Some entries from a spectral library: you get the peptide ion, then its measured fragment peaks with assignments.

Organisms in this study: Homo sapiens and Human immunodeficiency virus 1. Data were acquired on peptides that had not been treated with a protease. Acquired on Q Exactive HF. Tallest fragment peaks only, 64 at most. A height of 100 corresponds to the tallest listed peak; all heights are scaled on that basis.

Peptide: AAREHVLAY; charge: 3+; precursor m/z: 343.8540
• 72.08 <42.9> [Imm-V]
• 84.08 <5.4>
• 86.10 <24.3> [Imm-L/I]
• 91.05 <4.6>
• 102.09 <11.3>
• 110.07 <3.0> [Imm-H]
• 115.09 <1.1> [a(2)]
• 119.05 <8.1>
• 120.08 <10.8>
• 123.04 <3.4>
• 123.12 <1.3>
• 129.10 <2.8>
• 136.08 <100.0> [Imm-Y]
• 147.04 <3.6>
• 156.08 <1.2>
• 165.05 <26.6>
• 166.09 <4.3>
• 182.08 <34.1> [y(1)]
• 184.17 <1.1>
• 213.16 <1.9> [VL internal]
• 253.12 <2.3> [y(2)]
• 267.17 <1.1>
• 353.70 <2.2>
• 369.32 <1.7>
• 414.26 <3.1>
• 434.25 <1.1>
• 463.23 <1.8>
• 494.25 <1.1> [AREH internal]
• 537.29 <20.1> [a(5)]
• 565.28 <79.5> [b(5)]
• 591.34 <1.2>
• 593.32 <2.0>
• 608.33 <1.9>
• 619.33 <1.6>
• 636.32 <4.9>
• 636.36 <53.0> [a(6)]
• 664.35 <91.1> [b(6)]
• 678.37 <3.0>
• 690.37 <1.3>
• 721.41 <3.0>
• 735.39 <4.6>
• 749.41 <4.5>
• 749.44 <22.4> [a(7)]
• 759.42 <1.7> [b(7)-H2O]
• 777.44 <47.0> [b(7)]
• 820.48 <4.3> [a(8)]
• 848.47 <15.1> [b(8)]
Confidence in the match: 0.99

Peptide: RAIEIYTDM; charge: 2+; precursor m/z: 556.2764
• 84.04 <1.7> [Imm-E-H2O]
• 84.08 <1.6>
• 86.10 <13.6> [Imm-L/I]
• 88.04 <5.4> [Imm-D]
• 102.05 <2.0> [Imm-E]
• 104.05 <28.2> [Imm-M]
• 110.07 <1.3>
• 120.08 <1.7>
• 129.07 <1.4>
• 129.10 <1.8>
• 133.03 <16.6>
• 136.08 <70.9> [Imm-Y]
• 150.06 <65.6> [y(1)]
• 171.08 <11.7>
• 184.04 <1.8>
• 189.09 <8.5> [TD-CO internal]
• 192.10 <1.9>
• 199.07 <4.8> [TD-H2O internal]
• 205.06 <5.1>
• 213.87 <1.4>
• 217.08 <41.4> [TD internal]
• 219.08 <12.5>
• 229.06 <3.3>
• 230.05 <5.4>
• 230.08 <3.3>
• 237.12 <6.8> [YT-CO internal]
• 247.07 <11.1> [y(2)-H2O]
• 247.11 <9.7> [YT-H2O internal]
• 249.16 <1.8> [IY-CO internal]
• 254.11 <2.1>
• 265.09 <60.4> [y(2)]
• 265.12 <8.0> [YT internal]
• 277.15 <2.0> [IY internal]
• 305.12 <1.9>
• 313.23 <2.6> [a(3)]
• 341.23 <5.1> [b(3)]
• 348.12 <3.5> [y(3)-H2O]
• 360.19 <1.5>
• 362.13 <8.5> [YTD-H2O internal]
• 366.13 <9.6> [y(3)]
• 380.15 <6.3> [YTD internal]
• 442.28 <3.8> [a(4)]
• 453.25 <2.3> [b(4)-NH3]
• 458.75 <1.2>
• 470.27 <54.9> [b(4)]
• 511.19 <4.8> [y(4)-H2O]
• 529.20 <2.5> [y(4)]
• 565.35 <1.9> [b(5)-H2O]
• 566.33 <1.2> [b(5)-NH3]
• 582.37 <1.8>
• 583.36 <100.0> [b(5)]
• 718.42 <25.8> [a(6)]
• 746.42 <52.9> [b(6)]
• 775.45 <1.5>
• 801.46 <1.6>
• 803.44 <9.4>
• 819.47 <13.9> [a(7)]
• 829.46 <11.6> [b(7)-H2O]
• 847.47 <24.3> [b(7)]
• 872.50 <2.5>
• 890.51 <2.2>
• 944.49 <5.5> [b(8)-H2O]
• 945.47 <2.0> [b(8)-NH3]
• 962.49 <34.3> [b(8)]
Confidence in the match: 0.99

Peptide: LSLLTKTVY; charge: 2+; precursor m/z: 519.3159
• 72.08 <22.2> [Imm-V]
• 74.06 <21.4> [Imm-T]
• 84.04 <6.2>
• 84.08 <33.0> [Imm-K-NH3]
• 86.10 <100.0> [Imm-L/I]
• 102.06 <3.1>
• 104.07 <2.6>
• 110.07 <11.8>
• 115.09 <2.9>
• 120.08 <35.3>
• 122.08 <3.3>
• 129.10 <31.4>
• 132.10 <2.7>
• 136.08 <32.0> [Imm-Y]
• 156.08 <3.0>
• 157.13 <4.2>
• 165.05 <25.9>
• 166.09 <14.5>
• 171.11 <3.8>
• 173.13 <10.8> [a(2)]
• 182.08 <58.8> [y(1)]
• 183.11 <3.0> [b(2)-H2O]
• 183.15 <6.0>
• 185.13 <2.8>
• 185.17 <2.9>
• 199.11 <2.6>
• 199.18 <7.0>
• 201.12 <12.1> [b(2)]
• 209.14 <2.8>
• 215.14 <3.2>
• 226.16 <2.6>
• 227.18 <3.2>
• 230.15 <4.2>
• 233.16 <8.4>
• 237.12 <4.0>
• 237.13 <6.2>
• 249.16 <11.9>
• 265.12 <6.2>
• 277.12 <3.4>
• 277.15 <4.3>
• 279.13 <10.8>
• 283.13 <33.5>
• 296.20 <6.1> [b(3)-H2O]
• 302.16 <3.1>
• 314.21 <2.2> [b(3)]
• 320.17 <2.2>
• 336.20 <2.8>
• 386.15 <2.5>
• 467.21 <2.8>
• 485.22 <2.8>
• 506.31 <2.3>
• 566.28 <2.9>
• 575.33 <5.2>
• 589.35 <2.7>
• 607.36 <3.6>
• 611.34 <6.5> [y(5)]
• 641.31 <4.0>
• 646.33 <3.9>
• 688.41 <6.6>
• 724.42 <3.5> [y(6)]
• 726.39 <2.6>
• 729.44 <3.3>
• 757.44 <2.8>
• 759.42 <7.2>
Confidence in the match: 0.95

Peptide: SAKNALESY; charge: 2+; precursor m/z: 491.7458
• 70.07 <11.6>
• 72.08 <9.0>
• 74.06 <3.2>
• 84.04 <6.3> [Imm-E-H2O]
• 84.08 <23.2> [Imm-K-NH3]
• 86.10 <30.8> [Imm-L/I]
• 101.07 <1.9>
• 102.06 <10.3> [Imm-E]
• 104.07 <7.8>
• 110.07 <7.0>
• 115.09 <2.1>
• 119.05 <1.7>
• 120.08 <13.9>
• 122.08 <6.0>
• 129.10 <30.5>
• 131.08 <15.7> [a(2)]
• 136.08 <41.1> [Imm-Y]
• 156.08 <4.6>
• 159.08 <8.5> [b(2)]
• 165.05 <26.6>
• 166.09 <8.7>
• 173.10 <3.1>
• 173.13 <2.0>
• 182.08 <100.0> [y(1)]
• 185.13 <1.9> [AL internal]
• 191.12 <2.3>
• 199.07 <4.2> [ES-H2O internal]
• 200.14 <1.9> [AK internal]
• 207.10 <2.8>
• 213.72 <3.2>
• 217.08 <3.7> [ES internal]
• 223.11 <13.9>
• 243.13 <2.9> [LE internal]
• 251.10 <9.1> [y(2)-H2O]
• 269.11 <75.5> [y(2)]
• 287.17 <1.9> [b(3)]
• 299.17 <5.5> [NAL internal]
• 316.13 <1.7>
• 357.69 <2.0> [b(7) 2+]
• 362.13 <6.3>
• 370.22 <3.3>
• 371.17 <2.3>
• 380.15 <3.4> [y(3)-H2O]
• 398.20 <1.8>
• 401.21 <3.0> [b(4)]
• 410.24 <1.9>
• 427.27 <5.0> [KNAL internal]
• 428.21 <3.4> [NALE internal]
• 455.22 <2.6> [b(5)-NH3]
• 472.25 <12.1> [b(5)]
• 539.28 <2.2>
• 556.31 <8.2>
• 557.34 <12.1> [a(6)]
• 568.31 <5.0> [b(6)-NH3]
• 583.28 <2.0>
• 585.33 <14.1> [b(6)]
• 643.34 <3.2>
• 696.37 <2.3> [b(7)-H2O]
• 697.35 <2.4> [b(7)-NH3]
• 714.38 <10.3> [b(7)]
• 801.41 <4.5> [b(8)]
• 824.41 <3.1> [y(7)]
• 982.55 <4.2>
• 983.50 <2.8>
Confidence in the match: 0.99

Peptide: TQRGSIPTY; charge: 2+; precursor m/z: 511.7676
• 72.08 <53.1>
• 74.06 <7.2> [a(1)]
• 84.04 <9.9> [Imm-Q-NH3]
• 84.08 <63.5>
• 86.10 <53.6> [Imm-L/I]
• 88.04 <3.5>
• 102.06 <6.6>
• 104.07 <7.8>
• 106.05 <3.9>
• 110.07 <22.4>
• 115.09 <7.5>
• 120.08 <21.9>
• 129.10 <57.2>
• 132.10 <9.9>
• 136.08 <52.9> [Imm-Y]
• 157.13 <5.0>
• 159.08 <6.3>
• 165.05 <17.4>
• 166.09 <12.0>
• 171.11 <20.3>
• 173.10 <4.3>
• 173.13 <4.1>
• 181.10 <12.4>
• 182.08 <41.4> [y(1)]
• 183.15 <3.8>
• 199.11 <38.6>
• 200.14 <4.3>
• 229.15 <19.1>
• 243.13 <4.2>
• 253.12 <3.4>
• 261.16 <8.8>
• 283.13 <16.3> [y(2)]
• 293.11 <16.7>
• 311.15 <10.0>
• 314.16 <4.8>
• 362.17 <18.7> [y(3)-H2O]
• 380.18 <45.6> [y(3)]
• 530.27 <10.3> [b(5)]
• 585.83 <4.0>
• 609.31 <5.2>
• 613.34 <3.8>
• 615.36 <55.9> [a(6)]
• 625.34 <4.0> [b(6)-H2O]
• 627.32 <4.5>
• 643.35 <100.0> [b(6)]
• 694.40 <3.3>
• 709.39 <4.8>
• 712.41 <13.0> [a(7)]
• 722.39 <5.4> [b(7)-H2O]
• 740.40 <5.2> [b(7)]
• 813.46 <6.4> [a(8)]
• 823.44 <4.5> [b(8)-H2O]
• 837.48 <13.1>
• 841.45 <8.9> [b(8)]
• 908.52 <4.5>
• 1004.52 <7.2>
• 1021.51 <6.4>
• 1021.57 <8.7>
• 1021.60 <8.7>
• 1053.57 <3.6>
• 1111.54 <8.6>
• 1239.64 <9.1>
• 1350.66 <6.6>
• 1367.69 <3.6>
Confidence in the match: 0.99

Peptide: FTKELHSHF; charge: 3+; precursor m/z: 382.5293
• 84.04 <2.7> [Imm-E-H2O]
• 84.08 <13.0> [Imm-K-NH3]
• 86.10 <6.5> [Imm-L/I]
• 110.07 <12.1> [Imm-H]
• 120.08 <100.0> [Imm-F]
• 127.09 <1.5>
• 129.10 <28.2>
• 136.08 <2.6>
• 145.10 <1.1>
• 166.09 <12.0> [y(1)]
• 176.11 <10.3>
• 186.09 <1.0>
• 195.11 <1.2>
• 205.10 <2.5>
• 212.14 <1.8> [TK-H2O internal]
• 221.13 <8.6> [a(2)]
• 225.10 <6.8> [HS internal]
• 230.15 <4.4> [TK internal]
• 240.13 <1.8>
• 249.12 <2.2> [b(2)]
• 251.15 <1.2> [LH internal]
• 303.14 <7.2> [y(2)]
• 311.15 <2.7>
• 326.14 <1.0>
• 341.18 <1.2> [TKE-H2O internal]
• 359.19 <2.7> [TKE internal]
• 380.19 <1.6> [ELH internal]
• 390.18 <7.5> [y(3)]
• 393.20 <1.8>
• 425.24 <1.3>
• 467.23 <1.2> [ELHS internal]
• 506.26 <2.4> [b(4)]
• 509.23 <1.4> [y(4)-H2O]
• 527.24 <9.0> [y(4)]
• 586.27 <1.1>
• 604.28 <1.6>
• 609.34 <1.6>
• 640.32 <8.0> [y(5)]
• 683.39 <1.2>
• 704.38 <3.0>
• 732.38 <3.1>
• 738.39 <7.1> [b(6)-H2O]
• 750.39 <2.5>
• 751.35 <5.6> [y(6)-H2O]
• 769.36 <10.8> [y(6)]
• 787.42 <1.6>
• 805.43 <3.8>
• 815.42 <2.0>
• 833.43 <4.4>
• 851.44 <3.6>
• 880.43 <2.8> [y(7)-NH3]
• 897.46 <9.2> [y(7)]
• 934.49 <2.2>
• 952.50 <5.0> [a(8)]
• 962.48 <1.2> [b(8)-H2O]
• 980.49 <3.9> [b(8)]
• 998.50 <13.1> [y(8)]
• 1008.49 <1.3>
• 1144.65 <3.9>
• 1145.57 <9.0> [precursor]
Confidence in the match: 0.99